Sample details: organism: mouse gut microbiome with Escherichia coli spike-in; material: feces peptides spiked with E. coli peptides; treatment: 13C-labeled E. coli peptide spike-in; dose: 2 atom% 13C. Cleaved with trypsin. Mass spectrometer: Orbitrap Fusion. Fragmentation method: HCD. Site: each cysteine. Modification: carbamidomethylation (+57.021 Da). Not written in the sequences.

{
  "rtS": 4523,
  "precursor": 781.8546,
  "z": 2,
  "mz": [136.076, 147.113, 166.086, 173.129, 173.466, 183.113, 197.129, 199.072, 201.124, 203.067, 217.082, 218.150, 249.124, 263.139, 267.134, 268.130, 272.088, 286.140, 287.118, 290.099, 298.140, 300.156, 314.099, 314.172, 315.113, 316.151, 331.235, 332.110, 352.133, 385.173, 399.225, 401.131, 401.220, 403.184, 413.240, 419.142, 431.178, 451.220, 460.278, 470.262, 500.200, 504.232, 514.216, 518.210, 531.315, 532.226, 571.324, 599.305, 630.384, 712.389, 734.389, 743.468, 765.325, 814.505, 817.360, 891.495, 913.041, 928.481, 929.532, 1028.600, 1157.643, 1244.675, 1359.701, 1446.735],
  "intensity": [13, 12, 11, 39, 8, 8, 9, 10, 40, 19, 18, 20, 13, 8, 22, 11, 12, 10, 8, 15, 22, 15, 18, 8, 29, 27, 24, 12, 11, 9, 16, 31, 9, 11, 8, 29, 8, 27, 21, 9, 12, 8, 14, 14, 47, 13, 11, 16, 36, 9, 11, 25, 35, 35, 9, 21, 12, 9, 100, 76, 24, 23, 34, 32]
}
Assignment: GIFGM[Oxidation]IYPGCPSTF (prob. 75%)
Neutral mass: 1561.695 Da
Fragment annotation: 765.325: y7, 451.220: y4, 267.134: y2, 136.076: imm Y, 249.124: y2-H2O, 166.086: y1, 734.389: b7-CH4SO, 571.324: b6-CH4SO, 504.232: b5-H2O